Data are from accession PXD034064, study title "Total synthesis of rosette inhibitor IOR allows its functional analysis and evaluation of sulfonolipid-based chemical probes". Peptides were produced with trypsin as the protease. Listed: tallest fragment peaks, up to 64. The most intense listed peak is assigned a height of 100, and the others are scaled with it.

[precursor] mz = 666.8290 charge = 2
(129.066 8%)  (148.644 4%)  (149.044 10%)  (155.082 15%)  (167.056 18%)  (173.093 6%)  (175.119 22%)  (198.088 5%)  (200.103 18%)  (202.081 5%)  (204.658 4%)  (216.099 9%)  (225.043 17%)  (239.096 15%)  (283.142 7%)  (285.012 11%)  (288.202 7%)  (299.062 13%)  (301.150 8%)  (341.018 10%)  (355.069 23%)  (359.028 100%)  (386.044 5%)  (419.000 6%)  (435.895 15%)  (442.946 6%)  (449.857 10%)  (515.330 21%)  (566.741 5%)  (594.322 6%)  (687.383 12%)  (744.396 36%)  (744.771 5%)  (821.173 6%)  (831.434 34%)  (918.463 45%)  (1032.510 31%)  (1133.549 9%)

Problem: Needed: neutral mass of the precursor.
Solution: 1331.643 Da, found by subtracting 1.00728 from the m/z and multiplying the difference by 2.

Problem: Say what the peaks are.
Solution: 175.119 (y1 +R), 288.202 (y2 +I), 515.330 (y4 +QV), 687.383 (y6 +GD), 744.396 (y7 +G), 831.434 (y8 +S), 918.463 (y9 +S), 1032.510 (y10 +N), 1133.549 (y11 +T), 129.066 (b2 +AG), 200.103 (b3 +A), 301.150 (b4 +T), 283.142 (b4-H2O), 155.082 (AT-H2O internal), 173.093 (AT internal), 198.088 (TN-H2O internal), 202.081 (NS internal), 216.099 (TN internal)

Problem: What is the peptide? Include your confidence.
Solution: AGATNSSGGDQVIR
Chance of being right: 99%